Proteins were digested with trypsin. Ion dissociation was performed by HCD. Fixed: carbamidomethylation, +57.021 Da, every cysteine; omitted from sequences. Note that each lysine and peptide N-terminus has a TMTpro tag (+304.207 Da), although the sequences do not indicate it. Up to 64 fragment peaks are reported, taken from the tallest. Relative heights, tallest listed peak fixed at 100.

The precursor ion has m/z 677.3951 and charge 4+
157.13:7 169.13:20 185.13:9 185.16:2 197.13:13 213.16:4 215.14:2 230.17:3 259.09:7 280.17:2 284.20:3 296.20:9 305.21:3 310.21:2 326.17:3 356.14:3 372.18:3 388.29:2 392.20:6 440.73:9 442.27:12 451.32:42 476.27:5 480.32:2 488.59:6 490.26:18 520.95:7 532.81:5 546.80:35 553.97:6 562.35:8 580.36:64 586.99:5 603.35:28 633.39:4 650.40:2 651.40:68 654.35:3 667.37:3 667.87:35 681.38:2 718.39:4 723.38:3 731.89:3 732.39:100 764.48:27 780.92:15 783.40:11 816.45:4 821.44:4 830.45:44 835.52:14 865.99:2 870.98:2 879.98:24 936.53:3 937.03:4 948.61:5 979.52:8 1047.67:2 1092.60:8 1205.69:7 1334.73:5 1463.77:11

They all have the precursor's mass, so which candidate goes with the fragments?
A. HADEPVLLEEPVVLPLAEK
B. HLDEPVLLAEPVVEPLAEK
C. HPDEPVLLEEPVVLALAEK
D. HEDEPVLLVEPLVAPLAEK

Option C, HPDEPVLLEEPVVLALAEK.

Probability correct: 99%
Fragment ions: y1 at 451.32, y2 at 580.36, y3 at 651.40, y4 at 764.48, y5 at 835.52, y6 at 948.61, y7 at 1047.67, b1 at 442.27, b3 at 654.35, b4 at 783.40, b4²⁺ at 392.20, b5²⁺ at 440.73, b6 at 979.52, b6²⁺ at 490.26, b7 at 1092.60, b7²⁺ at 546.80, b8 at 1205.69, b8²⁺ at 603.35, b9 at 1334.73, b9²⁺ at 667.87, b10 at 1463.77, b10²⁺ at 732.39, b11²⁺ at 780.92, b12²⁺ at 830.45, b13²⁺ at 879.98, b14²⁺ at 936.53, y2-H2O at 562.35, y3-H2O at 633.39, b10-H2O²⁺ at 723.38, b12-H2O²⁺ at 821.44, b13-H2O²⁺ at 870.98, internal-LA-CO at 157.13, internal-PV-CO at 169.13, internal-LA at 185.13, internal-VL-CO at 185.16, internal-PV at 197.13, internal-VL at 213.16, internal-EE at 259.09, internal-VLA at 284.20, internal-PVV at 296.20, internal-PVL at 310.21, internal-EPV at 326.17, internal-EEP at 356.14, internal-LEE at 372.18, internal-PVVLA at 480.32, internal-PVLLEE at 681.38, tag ion at 305.21, b14²⁺ isotope at 937.03